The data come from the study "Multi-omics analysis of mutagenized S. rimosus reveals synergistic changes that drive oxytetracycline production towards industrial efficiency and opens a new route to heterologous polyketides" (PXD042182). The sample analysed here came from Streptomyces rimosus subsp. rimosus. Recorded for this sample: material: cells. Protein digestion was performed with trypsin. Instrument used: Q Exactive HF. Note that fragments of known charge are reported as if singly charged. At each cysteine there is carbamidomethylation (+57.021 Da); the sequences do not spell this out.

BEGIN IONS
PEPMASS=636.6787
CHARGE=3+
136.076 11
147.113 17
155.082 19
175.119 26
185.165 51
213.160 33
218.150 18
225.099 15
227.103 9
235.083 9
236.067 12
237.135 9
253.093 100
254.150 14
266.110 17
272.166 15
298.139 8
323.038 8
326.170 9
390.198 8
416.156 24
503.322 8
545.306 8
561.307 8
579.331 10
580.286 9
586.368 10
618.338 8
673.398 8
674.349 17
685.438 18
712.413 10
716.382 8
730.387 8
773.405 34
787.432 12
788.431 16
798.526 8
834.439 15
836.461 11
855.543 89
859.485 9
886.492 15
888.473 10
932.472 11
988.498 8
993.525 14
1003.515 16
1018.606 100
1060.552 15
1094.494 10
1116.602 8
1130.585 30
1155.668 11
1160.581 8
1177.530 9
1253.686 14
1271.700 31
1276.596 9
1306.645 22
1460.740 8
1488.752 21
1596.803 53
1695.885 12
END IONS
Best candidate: VLVHESIHDEFVTALAK, high
PTMs: none
Molecular formula: C87H138N22O26
Calculated mass: 1907.0153 Da
Error: -0.5 ppm
Cleavages seen: 9 of 16
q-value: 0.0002
Protein match: Gamma-aminobutyraldehyde dehydrogenase (prr2, A0ABY3Z2F9)
Position in protein: 296-312
Protein's organism: Streptomyces rimosus
Precursor neutral mass: 1907.014 Da
Peak identities: {"y1": 147.113, "y2": 218.150, "y5": 503.322, "y9": 993.525, "y10": 1130.585, "y14": 1596.803, "y15": 1695.885, "b2": 213.160, "b10(2+)": 580.286, "b11": 1306.645, "b13-18": 1488.752, "a2": 185.165}